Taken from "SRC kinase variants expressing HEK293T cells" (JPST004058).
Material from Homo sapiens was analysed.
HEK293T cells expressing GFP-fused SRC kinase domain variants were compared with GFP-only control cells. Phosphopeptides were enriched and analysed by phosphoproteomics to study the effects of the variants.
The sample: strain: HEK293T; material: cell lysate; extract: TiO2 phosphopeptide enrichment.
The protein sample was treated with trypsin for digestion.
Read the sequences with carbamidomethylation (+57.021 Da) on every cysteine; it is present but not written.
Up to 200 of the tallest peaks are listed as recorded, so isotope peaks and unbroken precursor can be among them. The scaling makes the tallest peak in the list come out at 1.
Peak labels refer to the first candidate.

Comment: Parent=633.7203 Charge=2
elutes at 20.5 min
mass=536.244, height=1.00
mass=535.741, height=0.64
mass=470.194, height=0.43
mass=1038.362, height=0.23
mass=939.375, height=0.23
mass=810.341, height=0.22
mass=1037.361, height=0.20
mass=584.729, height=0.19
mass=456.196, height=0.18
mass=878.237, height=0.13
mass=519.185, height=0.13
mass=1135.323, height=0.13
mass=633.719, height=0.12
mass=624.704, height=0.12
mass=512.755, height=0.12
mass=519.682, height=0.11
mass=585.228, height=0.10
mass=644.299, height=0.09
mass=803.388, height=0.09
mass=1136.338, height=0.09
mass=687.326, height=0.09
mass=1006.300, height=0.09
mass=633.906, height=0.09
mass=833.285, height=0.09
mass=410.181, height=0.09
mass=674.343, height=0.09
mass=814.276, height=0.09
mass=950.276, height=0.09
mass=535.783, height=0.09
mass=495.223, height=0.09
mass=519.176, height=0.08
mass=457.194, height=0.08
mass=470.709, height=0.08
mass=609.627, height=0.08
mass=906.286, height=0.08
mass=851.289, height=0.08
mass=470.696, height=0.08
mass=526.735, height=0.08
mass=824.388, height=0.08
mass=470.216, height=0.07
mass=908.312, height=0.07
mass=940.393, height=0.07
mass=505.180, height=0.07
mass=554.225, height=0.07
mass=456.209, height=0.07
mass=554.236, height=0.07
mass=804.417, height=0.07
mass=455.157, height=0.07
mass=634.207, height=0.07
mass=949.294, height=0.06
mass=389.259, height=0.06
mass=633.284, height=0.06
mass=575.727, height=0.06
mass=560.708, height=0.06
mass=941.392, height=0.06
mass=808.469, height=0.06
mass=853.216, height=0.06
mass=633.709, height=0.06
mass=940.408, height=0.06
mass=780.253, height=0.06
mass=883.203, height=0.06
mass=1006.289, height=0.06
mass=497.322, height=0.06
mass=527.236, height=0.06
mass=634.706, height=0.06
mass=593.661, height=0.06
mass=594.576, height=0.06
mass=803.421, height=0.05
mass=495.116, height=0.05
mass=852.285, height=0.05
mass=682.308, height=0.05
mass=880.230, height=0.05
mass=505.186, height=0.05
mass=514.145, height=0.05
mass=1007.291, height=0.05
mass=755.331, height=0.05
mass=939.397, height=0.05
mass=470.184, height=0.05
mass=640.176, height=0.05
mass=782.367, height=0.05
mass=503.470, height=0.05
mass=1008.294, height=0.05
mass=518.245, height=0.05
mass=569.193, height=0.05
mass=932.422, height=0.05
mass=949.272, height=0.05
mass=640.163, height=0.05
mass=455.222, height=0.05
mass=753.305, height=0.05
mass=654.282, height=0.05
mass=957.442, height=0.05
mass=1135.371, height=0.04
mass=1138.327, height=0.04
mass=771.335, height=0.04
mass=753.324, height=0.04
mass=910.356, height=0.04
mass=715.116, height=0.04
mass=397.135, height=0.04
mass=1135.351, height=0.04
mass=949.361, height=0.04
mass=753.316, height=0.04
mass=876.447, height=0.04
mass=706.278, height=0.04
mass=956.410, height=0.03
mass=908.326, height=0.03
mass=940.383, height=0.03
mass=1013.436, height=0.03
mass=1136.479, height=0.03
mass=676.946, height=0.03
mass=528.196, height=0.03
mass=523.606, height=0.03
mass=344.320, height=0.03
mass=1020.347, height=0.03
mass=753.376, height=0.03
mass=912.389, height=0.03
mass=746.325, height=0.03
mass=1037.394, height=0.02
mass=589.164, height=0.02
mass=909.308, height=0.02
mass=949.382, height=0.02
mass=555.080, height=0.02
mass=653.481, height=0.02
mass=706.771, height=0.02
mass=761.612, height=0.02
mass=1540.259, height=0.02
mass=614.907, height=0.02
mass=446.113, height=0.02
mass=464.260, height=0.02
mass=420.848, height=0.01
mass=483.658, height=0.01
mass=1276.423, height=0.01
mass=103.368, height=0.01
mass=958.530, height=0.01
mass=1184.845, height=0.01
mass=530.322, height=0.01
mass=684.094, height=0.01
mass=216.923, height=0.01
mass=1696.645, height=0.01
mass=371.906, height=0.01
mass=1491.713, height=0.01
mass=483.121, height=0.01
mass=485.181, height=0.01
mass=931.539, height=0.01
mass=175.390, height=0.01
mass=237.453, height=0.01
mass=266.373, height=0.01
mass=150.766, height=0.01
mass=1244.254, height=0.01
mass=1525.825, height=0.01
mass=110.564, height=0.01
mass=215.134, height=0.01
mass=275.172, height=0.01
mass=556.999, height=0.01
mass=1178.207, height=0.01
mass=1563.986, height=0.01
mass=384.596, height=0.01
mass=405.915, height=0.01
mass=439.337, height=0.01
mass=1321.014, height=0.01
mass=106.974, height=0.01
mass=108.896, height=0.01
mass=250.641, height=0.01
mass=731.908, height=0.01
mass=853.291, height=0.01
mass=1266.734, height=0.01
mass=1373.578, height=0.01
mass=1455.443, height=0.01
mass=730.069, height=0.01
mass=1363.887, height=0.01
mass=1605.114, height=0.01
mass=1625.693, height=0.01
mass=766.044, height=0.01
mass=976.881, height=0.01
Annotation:
495.116,b(4)-H3PO4
518.245,y(5)
519.185,b(9)-H3PO4²⁺
519.682,b(9)-H3PO4²⁺ iso1
584.729,parent-H3PO4²⁺
585.228,parent-H3PO4²⁺ iso1
624.704,parent-H2O²⁺
633.719,parent²⁺
674.343,y(6)
780.253,b(6)-H3PO4
803.388,y(7)
851.289,b(7)-H3PO4
852.285,b(7)-H3PO4 iso1
853.291,b(7)-H3PO4 iso2
878.237,b(6)
908.312,b(8)-H3PO4
909.308,b(8)-H3PO4 iso1
932.422,y(8)
949.272,b(7)
1006.289,b(8)
1007.291,b(8) iso1
1008.294,b(8) iso2
1037.361,b(9)-H3PO4
1038.362,b(9)-H3PO4 iso1
1135.323,b(9)
Top hit: S[Phospho]S[Phospho]EEREAGEI - firm, 99%
Formula: C43H73N13O27P2
Precursor mass error: +3.7 ppm
Matched intensity: 22%
Cleavages seen: 8 of 9
From protein: Putative RNA-binding protein Luc7-like 2 (LUC7L2, Q9Y383)
Residues: 383-392
Species: Homo sapiens
Stretches of unproven order: none